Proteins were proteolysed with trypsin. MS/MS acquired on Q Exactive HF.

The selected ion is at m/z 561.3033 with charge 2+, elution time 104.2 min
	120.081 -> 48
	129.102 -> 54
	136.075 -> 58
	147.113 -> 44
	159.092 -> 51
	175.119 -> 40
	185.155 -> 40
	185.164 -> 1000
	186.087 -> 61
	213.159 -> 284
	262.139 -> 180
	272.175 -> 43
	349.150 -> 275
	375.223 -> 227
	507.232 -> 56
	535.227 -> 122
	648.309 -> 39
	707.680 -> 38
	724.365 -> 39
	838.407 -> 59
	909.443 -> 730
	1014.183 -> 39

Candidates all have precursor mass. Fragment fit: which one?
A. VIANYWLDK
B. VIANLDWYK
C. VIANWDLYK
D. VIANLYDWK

The answer is VIANYWLDK, option A.

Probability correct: 99%
Peak assignments: {"y1-H2O": 129.102, "Imm-Y": 136.075, "y1": 147.113, "Imm-W": 159.092, "a2": 185.164, "int(AN)": 186.087, "b2": 213.159, "y2": 262.139, "int(ANY)": 349.150, "y3": 375.223, "int(ANYW)": 535.227, "y5": 724.365, "y6": 838.407, "y7": 909.443}